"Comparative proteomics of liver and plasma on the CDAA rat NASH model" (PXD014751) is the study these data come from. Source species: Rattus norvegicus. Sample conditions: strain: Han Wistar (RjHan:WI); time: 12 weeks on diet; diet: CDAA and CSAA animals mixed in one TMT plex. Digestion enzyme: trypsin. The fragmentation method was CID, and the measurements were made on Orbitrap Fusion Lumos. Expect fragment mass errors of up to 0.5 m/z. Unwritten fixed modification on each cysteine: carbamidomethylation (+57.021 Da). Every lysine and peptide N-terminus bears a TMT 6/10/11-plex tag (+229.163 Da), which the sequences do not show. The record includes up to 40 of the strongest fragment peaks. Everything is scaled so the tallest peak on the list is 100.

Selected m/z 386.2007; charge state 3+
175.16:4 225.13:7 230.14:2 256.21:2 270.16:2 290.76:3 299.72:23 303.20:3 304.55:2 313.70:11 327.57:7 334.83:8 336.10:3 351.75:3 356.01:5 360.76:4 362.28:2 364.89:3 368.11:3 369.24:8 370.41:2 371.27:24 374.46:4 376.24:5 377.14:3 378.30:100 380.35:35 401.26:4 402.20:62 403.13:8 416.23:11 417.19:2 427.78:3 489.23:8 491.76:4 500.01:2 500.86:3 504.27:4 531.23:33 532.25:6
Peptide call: GDSHDLQR
Assignment confidence: high, 99%
Monoisotopic mass: 1155.5835 Da
Precursor mass error: -2.8 ppm
Cleavages seen: 6 of 7
Residues the ladder does not order: G1-D2
Assigned peaks:
- y1, 175.16
- y2, 303.20
- b4 2+, 313.70
- b5 2+, 371.27
- y6 2+, 378.30
- precursor-H2O 3+, 380.35
- b2, 402.20
- b2 13C, 403.13
- y3, 416.23
- y3 13C, 417.19
- b3, 489.23
- b7 2+, 491.76
- y4, 531.23
- y4 13C, 532.25